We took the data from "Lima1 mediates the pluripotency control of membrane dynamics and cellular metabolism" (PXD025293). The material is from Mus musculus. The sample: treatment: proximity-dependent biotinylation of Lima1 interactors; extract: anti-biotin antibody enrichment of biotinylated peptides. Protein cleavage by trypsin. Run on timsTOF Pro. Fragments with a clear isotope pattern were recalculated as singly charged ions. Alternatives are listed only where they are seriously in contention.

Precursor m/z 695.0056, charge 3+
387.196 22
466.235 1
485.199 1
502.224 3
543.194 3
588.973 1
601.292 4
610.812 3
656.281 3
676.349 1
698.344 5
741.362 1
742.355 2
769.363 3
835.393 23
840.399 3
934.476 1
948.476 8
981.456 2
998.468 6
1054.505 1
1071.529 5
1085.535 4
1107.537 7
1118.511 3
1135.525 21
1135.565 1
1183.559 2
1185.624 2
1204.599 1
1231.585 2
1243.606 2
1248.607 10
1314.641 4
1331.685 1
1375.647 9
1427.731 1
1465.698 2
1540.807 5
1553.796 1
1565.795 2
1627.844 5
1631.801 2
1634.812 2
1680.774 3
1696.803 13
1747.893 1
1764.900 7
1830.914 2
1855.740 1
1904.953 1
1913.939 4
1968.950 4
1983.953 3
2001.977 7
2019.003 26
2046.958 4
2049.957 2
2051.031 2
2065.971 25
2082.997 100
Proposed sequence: NGM(ox)HSLIATGHLFSVDPDR - 99%
Modified residues: oxidation on M3 | Monoisotopic mass: 2081.9953 Da | Error: -0.1 ppm | Matched intensity: 72% | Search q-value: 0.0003 | Species: Mus musculus | Neutral mass: 2081.995 Da
Explained peaks: 387.196 is y3, 485.199 is y4-NH3, 502.224 is y4, 543.194 is b5, 588.973 is y16^3+, 601.292 is y5, 656.281 is b6, 698.344 is b13^2+, 769.363 is b7, 835.393 is y7, 840.399 is b8, 934.476 is b10-CH4SO, 948.476 is y8, 998.468 is b10, 1071.529 is b11-CH4SO, 1085.535 is y9, 1107.537 is a11, 1118.511 is b11-NH3, 1135.525 is b11, 1231.585 is b12-NH3, 1243.606 is y11, 1248.607 is b12, 1314.641 is y12, 1331.685 is b13-CH4SO, 1427.731 is y13, 1465.698 is b14-NH3, 1540.807 is y14, 1627.844 is y15, 1696.803 is b16, 1764.900 is y16, 1904.953 is y18-CH4SO, 1968.950 is y18, 2082.997 is precursor